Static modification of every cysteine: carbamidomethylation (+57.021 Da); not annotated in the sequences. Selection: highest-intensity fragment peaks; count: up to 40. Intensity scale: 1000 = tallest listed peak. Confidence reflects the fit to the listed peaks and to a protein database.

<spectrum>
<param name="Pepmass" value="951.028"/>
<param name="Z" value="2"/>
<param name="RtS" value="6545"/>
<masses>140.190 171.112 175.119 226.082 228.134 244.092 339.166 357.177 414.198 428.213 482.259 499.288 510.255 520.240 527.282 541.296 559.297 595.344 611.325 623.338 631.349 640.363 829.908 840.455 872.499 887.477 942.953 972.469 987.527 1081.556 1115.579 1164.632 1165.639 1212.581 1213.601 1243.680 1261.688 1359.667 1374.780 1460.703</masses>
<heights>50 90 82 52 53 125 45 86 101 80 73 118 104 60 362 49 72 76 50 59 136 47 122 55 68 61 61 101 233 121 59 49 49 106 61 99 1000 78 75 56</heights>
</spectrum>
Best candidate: AVENLIPPVQHSLLDQK, probability 0.90
Mods: none; Chemical formula: C85H141N23O26; Calculated mass: 1900.0418 Da; Intensity explained: 63%; Bonds covered: 6 of 16; Source protein: WD repeat-containing protein 7 (Wdr7, Q920I9); Organism: Mus musculus; Order not fixed by the main ion series: A1-V2, E3-N4, P8-Q10, H11-K17
Explained peaks:
* 840.455 = y(7)
* 1164.632 = y(10)
* 1261.688 = y(11)
* 631.349 = y(11) 2+
* 1374.780 = y(12)
* 171.112 = b(2)
* 414.198 = b(4)
* 527.282 = b(5)
* 640.363 = b(6)
* 1243.680 = y(11)-H2O
* 510.255 = b(5)-NH3
* 623.338 = b(6)-NH3
* 499.288 = a(5)
* 226.082 = internal EN-H2O
* 228.134 = internal NL
* 244.092 = internal EN
* 339.166 = internal ENL-H2O
* 357.177 = internal ENL
* 559.297 = internal PPVQH
* 1165.639 = y(10) M+1

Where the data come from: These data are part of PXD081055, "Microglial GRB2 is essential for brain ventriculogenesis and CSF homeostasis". Species sampled: Mus musculus. Sample details: material: whole brain; genotype: wild type (Grb2 fl/fl control). The digest was prepared with trypsin. The measurements used Q Exactive Plus as the mass spectrometer and HCD for fragmentation.